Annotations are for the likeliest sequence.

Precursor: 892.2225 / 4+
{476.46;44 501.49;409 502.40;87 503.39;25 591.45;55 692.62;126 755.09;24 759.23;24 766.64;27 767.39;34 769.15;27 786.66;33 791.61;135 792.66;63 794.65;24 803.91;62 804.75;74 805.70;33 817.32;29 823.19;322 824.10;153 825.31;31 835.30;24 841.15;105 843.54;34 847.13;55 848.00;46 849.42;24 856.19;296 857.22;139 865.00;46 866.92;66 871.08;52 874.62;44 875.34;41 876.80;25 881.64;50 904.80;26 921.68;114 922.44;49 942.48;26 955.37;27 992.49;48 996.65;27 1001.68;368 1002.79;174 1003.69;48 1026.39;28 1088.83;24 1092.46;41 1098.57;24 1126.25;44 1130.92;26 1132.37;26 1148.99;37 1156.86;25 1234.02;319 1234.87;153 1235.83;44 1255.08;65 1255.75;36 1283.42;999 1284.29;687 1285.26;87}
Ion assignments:
ion	m/z
y_4+	476.46
y_5+ +D	591.45
y_6+ +T	692.62
y_7+ +V	791.61
y_9+ +PI	1001.68
y_9++	501.49
y_25+++	921.68
b_7+	804.75
b_22++	1234.02
b_22+++	823.19
b_23++ +V	1283.42
b_23+++	856.19
b_7-H2O+	786.66
y_7+ isotope	792.66
y_9+ isotope	1002.79
Rank 1: LIQHAQIPPED[Carbamidomethyl]SEIITNMAHLGVPIVTDSTLR
Posterior probability: 0.20
Next best: LIQHAQIPPEDSE[Carbamidomethyl]IITNMAHLGVPIVTDSTLR, 0.15; LIQHAQIPPE[Carbamidomethyl]DSEIITNMAHLGVPIVTDSTLR, 0.15; LIQH[Carbamidomethyl]AQIPPEDSEIITNMAHLGVPIVTDSTLR, 0.10; none of these, 0.40
Too few site-determining ions to place the modification firmly.
Observed mass: 3564.861 Da

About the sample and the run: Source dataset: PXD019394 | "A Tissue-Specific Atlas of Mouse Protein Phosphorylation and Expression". The biological material was derived from Mus musculus. Part of a tissue atlas of mouse protein expression and phosphorylation across nine tissues. These runs hold brain protein expression profiled by GeLC-MS, with 12 gel slices, and testis phosphoproteome profiled by SCX fractionation and IMAC enrichment, with 12 fractions each injected twice. Protease: trypsin. Mass spectrometer LTQ Orbitrap, fragmentation CID. Fragment tolerance: 0.5 m/z.